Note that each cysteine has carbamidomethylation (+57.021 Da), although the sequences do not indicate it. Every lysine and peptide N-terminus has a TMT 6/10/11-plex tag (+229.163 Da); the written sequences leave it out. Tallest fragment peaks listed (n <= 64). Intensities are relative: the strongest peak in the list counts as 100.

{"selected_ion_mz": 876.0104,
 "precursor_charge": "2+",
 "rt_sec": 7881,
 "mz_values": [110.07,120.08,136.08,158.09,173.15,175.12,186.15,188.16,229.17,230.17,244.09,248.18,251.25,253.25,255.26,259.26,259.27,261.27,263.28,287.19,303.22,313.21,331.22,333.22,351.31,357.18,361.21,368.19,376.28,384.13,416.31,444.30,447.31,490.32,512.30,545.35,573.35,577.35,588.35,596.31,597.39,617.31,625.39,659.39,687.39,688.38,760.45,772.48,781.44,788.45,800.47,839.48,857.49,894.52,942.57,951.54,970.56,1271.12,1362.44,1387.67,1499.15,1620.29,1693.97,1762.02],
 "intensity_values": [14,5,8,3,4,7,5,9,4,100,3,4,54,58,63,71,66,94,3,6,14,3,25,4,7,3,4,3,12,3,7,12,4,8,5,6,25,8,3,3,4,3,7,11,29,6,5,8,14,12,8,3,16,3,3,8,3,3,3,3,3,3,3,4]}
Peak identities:
- 376.28: y1
- 490.32: y2
- 577.35: y3
- 781.44: y5
- 894.52: y6
- 951.54: y7
- 331.22: b1
- 444.30: b2
- 573.35: b3
- 687.39: b4
- 800.47: b5
- 857.49: b6
- 839.48: b6-18
- 303.22: a1
- 416.31: a2
- 545.35: a3
- 659.39: a4
- 772.48: a5
- 357.18: internal IEN
- 120.08: immonium F
- 230.17: whole tag
Best match: TIENIGIGFSNK [99%]
Chemical formula: C73[13C]8H133N17[15N]2O23
Intensity explained: 36%
Backbone bonds with an ion: 10 of 11
Protein: Amine oxidase domain-containing protein (MGAL_10B047620, A0A8B6EDY4)
Taxon: Mytilus galloprovincialis
Measured neutral mass: 1750.006 Da

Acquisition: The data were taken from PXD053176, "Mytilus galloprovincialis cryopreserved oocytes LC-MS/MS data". Species: Mytilus galloprovincialis. For digestion, trypsin was used. Which instrument? LTQ Orbitrap Elite.